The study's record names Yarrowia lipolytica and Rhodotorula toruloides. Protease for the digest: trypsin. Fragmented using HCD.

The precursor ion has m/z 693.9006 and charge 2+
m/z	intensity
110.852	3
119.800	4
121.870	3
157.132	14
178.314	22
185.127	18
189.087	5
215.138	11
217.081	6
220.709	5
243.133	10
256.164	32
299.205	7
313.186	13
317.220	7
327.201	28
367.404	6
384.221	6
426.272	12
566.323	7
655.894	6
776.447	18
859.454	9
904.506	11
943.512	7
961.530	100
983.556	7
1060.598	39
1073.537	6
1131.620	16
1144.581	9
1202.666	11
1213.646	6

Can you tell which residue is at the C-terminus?
K, that is, lysine.

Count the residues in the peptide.
Residues: 15.

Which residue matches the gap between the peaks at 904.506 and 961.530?
It works out to 57.024, which fits glycine (G) (residue mass 57.021).

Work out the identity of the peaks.
m/z 317.220: y3 +GIK
m/z 776.447: y8
m/z 904.506: y9 +Q
m/z 961.530: y10 +G
m/z 1060.598: y11 +V
m/z 1131.620: y12 +A
m/z 566.323: y12 2+
m/z 1202.666: y13 +A
m/z 185.127: b2 +AL
m/z 256.164: b3 +A
m/z 327.201: b4 +A
m/z 426.272: b5 +V
m/z 299.205: y3-H2O
m/z 943.512: y10-H2O
m/z 157.132: a2
m/z 189.087: internal TS

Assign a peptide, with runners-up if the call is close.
{"ALAAVGQGTTSLGIK": "firm, 99%"}

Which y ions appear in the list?
y3, y8, y9, y10, y11, y12 and y13.